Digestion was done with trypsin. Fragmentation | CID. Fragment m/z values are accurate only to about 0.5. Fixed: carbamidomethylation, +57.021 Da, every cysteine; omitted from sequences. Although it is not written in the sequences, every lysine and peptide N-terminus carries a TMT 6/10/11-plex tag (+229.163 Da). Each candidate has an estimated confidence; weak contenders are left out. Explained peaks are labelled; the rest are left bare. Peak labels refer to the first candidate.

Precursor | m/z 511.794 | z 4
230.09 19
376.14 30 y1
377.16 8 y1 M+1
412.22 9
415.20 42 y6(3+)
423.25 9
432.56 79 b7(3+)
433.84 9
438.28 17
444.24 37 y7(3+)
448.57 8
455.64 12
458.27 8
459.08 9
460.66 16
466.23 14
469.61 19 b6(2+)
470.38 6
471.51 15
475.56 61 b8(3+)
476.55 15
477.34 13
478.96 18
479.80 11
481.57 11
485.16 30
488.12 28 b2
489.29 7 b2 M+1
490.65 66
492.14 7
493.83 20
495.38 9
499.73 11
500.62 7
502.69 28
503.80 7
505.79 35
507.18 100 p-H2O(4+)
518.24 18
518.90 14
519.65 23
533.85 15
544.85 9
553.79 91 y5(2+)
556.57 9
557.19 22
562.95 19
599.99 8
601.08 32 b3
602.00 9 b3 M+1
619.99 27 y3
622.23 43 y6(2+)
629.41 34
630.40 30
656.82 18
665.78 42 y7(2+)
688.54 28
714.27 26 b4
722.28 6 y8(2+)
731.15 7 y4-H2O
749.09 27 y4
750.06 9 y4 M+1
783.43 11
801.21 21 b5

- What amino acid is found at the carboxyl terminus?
  Lysine (K).

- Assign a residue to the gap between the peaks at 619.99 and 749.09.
  The match is glutamate (E): gap 129.10, residue mass 129.04.

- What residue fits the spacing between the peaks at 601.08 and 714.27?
  The difference is 113.19, which corresponds to leucine or isoleucine (L/I), residue mass 113.08.

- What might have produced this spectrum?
  EELLSHKEEDK - 0.99

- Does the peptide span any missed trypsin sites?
  1, C-terminal to K7.